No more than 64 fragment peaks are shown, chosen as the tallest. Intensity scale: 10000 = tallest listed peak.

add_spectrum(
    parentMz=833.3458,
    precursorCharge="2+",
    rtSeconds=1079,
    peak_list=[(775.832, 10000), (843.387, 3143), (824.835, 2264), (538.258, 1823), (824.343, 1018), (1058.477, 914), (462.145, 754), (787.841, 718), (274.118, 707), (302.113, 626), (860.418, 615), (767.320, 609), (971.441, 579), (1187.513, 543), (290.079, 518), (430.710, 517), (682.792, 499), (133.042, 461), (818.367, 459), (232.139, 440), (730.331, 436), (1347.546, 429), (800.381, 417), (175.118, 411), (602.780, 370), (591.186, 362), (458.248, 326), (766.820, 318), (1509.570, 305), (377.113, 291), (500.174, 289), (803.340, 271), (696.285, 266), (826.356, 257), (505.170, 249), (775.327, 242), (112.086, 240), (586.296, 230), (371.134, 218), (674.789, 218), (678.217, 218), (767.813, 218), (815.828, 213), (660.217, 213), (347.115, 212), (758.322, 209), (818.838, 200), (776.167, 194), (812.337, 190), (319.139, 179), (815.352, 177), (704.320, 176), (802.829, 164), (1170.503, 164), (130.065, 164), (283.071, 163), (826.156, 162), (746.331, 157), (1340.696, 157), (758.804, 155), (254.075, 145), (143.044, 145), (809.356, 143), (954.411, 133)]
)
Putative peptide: DWC[Carbamidomethyl]ESQPC[Carbamidomethyl]QSRGR [confident]
Modified residues: carbamidomethylation on C3 and carbamidomethylation on C8; Chemical formula: C65H100N24O24S2; Precursor mass error: -0.8 ppm; Explained intensity: 79%; Cleavages seen: 8 of 12; Order not fixed by the main ion series: P7-R11
Assignments:
175.12	y1 +R
232.14	y2 +G
860.42	y7
430.71	y7(2+)
538.26	y9(2+) +SQ
602.78	y10(2+) +E
682.79	y11(2+) +C[Carbamidomethyl]
775.83	y12(2+) +W
302.11	b2 +DW
462.15	b3 +C[Carbamidomethyl]
591.19	b4 +E
678.22	b5 +S
458.25	y4-NH3
746.33	y6-NH3
843.39	y7-NH3
971.44	y8-NH3
1058.48	y9-NH3
1187.51	y10-NH3
1347.55	y11-NH3
766.82	y12-H2O(2+)
767.32	y12-NH3(2+)
274.12	a2
824.34	parent-H2O(2+)
824.84	parent-NH3(2+)
290.08	int. C[Carbamidomethyl]E
347.12	int. WC[Carbamidomethyl]
377.11	int. C[Carbamidomethyl]ES
505.17	int. C[Carbamidomethyl]ESQ
112.09	imm. R-NH3
133.04	imm. C(cam)

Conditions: Conditions of this sample: run type: standard. Fragmentation technique: HCD. Material: synthetic peptides.